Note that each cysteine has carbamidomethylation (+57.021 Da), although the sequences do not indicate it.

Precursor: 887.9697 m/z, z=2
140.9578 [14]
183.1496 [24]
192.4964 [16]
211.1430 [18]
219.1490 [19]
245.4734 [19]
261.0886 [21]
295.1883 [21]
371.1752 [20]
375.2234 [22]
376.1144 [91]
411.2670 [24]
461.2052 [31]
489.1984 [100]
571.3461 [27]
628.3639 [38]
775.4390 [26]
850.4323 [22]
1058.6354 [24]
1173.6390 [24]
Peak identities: 375.22 (y3 +VEK), 571.35 (y5 +PV), 628.36 (y6 +G), 775.44 (y7 +F), 1058.64 (y10 +GIL), 1173.64 (y11 +D), 261.09 (b2 +YN[-17.0265]), 376.11 (b3 +D), 489.20 (b4 +I), 461.21 (a4)
Sequences that fit:
* YN[-17.0265]DILDGILFGPVVEK (confidence 0.75)
* anything else (confidence 0.25)
Measured neutral mass: 1773.925 Da

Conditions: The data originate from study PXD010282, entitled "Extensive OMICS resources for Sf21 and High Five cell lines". Species in the dataset: Spodoptera frugiperda and Trichoplusia ni. Recorded for this sample: strain: High Five; material: cells; extract: tryptic peptides, high pH reversed-phase prefractionated; method: MaxQuant Andromeda peak list, HCD FTMS. The enzyme used for digestion was trypsin. Processing: isotope clusters collapsed and converted to charge 1; other peaks left as measured.